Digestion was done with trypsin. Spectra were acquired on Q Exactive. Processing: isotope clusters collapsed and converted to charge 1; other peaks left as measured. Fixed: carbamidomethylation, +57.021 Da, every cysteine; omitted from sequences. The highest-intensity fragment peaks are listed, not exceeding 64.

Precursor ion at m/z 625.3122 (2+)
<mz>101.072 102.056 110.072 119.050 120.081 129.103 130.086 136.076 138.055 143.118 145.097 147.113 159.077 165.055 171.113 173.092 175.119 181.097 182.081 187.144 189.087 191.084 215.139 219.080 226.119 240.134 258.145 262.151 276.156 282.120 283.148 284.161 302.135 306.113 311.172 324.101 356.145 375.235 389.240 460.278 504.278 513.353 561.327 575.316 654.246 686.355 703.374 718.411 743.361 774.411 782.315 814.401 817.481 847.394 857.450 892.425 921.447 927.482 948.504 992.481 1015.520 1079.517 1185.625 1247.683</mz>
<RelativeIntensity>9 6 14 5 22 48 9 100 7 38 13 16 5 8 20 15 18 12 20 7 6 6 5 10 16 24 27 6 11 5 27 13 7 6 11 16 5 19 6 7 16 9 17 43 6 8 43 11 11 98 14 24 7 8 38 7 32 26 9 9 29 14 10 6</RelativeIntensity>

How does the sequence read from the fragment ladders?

Precursor m/z 625.3122, charge 2+, neutral mass 1248.610 Da.

The y ladder begins at 19.018 (water plus a proton) and is read from the C-terminus:
y1 175.119: +156.101 = R
y3 375.235: +200.116 = tentatively L/I + S, or T + V, order unknown
y4 504.278: +129.043 = E
y5 575.316: +71.038 = A
y6 703.374: +128.058 = Q
y7 774.411: +71.037 = A
y8 921.447: +147.036 = M(+15.99)
y9 992.481: +71.034 = A
y10 1079.517: +87.036 = S
Remaining mass between the last y ion and MH+: 170.10 = tentatively A + V, or G + L/I, order unknown

b series, N-terminal end first, starting from the mass of a proton (1.007):
b2 171.113: +170.106 = tentatively A + V, or G + L/I, order unknown
b3 258.145: +87.032 = S

Sequence with mass gaps: <170.106>SAM[Oxidation]AQAE<200.116>R.

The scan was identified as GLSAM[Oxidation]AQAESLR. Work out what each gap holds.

170.106: GL, 170.106 by calculation
200.116: SL, 200.116 by calculation
The whole peptide comes to 1248.613 Da, against 1248.610 measured.

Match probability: 0.99
Identified fragments:
175.119  y1
375.235  y3
504.278  y4
575.316  y5
703.374  y6
774.411  y7
921.447  y8
992.481  y9
1079.517  y10
171.113  b2
258.145  b3
857.450  y8-CH4SO
1015.520  y10-CH4SO
240.134  b3-H2O
311.172  b4-H2O
143.118  a2
306.113  internal-SAM[Oxidation]
101.072  immonium Q
102.056  immonium E